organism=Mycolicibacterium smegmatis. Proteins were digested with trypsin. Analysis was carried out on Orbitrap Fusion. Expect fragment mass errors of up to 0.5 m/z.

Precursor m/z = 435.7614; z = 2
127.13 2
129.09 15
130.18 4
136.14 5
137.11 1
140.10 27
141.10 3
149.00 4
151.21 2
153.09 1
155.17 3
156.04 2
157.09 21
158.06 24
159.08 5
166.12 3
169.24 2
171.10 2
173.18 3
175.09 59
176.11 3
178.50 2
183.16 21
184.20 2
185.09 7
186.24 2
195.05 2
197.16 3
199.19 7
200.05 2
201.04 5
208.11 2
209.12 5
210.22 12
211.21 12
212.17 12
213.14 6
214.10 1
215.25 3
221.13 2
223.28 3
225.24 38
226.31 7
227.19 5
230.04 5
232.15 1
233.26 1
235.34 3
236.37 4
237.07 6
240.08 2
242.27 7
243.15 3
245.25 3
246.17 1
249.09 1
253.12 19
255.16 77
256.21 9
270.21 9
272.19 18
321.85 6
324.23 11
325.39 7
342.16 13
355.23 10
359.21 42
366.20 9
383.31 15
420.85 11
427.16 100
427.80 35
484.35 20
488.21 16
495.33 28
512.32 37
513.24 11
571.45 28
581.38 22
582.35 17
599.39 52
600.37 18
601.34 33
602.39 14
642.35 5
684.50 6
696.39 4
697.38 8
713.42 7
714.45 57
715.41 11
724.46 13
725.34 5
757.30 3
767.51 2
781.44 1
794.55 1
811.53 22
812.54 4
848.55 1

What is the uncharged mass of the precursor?
869.508 Da, obtained as 2 × (m/z − 1.00728).

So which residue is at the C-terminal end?
Arginine [R].

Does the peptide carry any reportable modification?
No modifications to list.

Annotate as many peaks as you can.
175.09 -> y1, 272.19 -> y2, 359.21 -> y3, 488.21 -> y4, 601.34 -> y5, 714.45 -> y6, 270.21 -> b2, 383.31 -> b3, 512.32 -> b4, 599.39 -> b5, 157.09 -> y1-H2O, 158.06 -> y1-NH3, 255.16 -> y2-NH3, 342.16 -> y3-NH3, 697.38 -> y6-NH3, 253.12 -> b2-NH3, 366.20 -> b3-NH3, 495.33 -> b4-NH3, 581.38 -> b5-H2O, 129.09 -> a1, 242.27 -> a2, 355.23 -> a3, 484.35 -> a4, 427.16 -> precursor-H2O++, 513.24 -> b4 iso1, 600.37 -> b5 iso1, 602.39 -> y5 iso1, 715.41 -> y6 iso1

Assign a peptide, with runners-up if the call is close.
RLIESPR, probability 99%

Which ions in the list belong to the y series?
y1, y2, y3, y4, y5 and y6.

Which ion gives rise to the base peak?
The annotation at m/z 427.16 is precursor-H2O++, which stands for the whole peptide after loss of water.

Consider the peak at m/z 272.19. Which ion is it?
That peak, m/z 272.19, is y2: the last 2 residues (PR), charge 1+.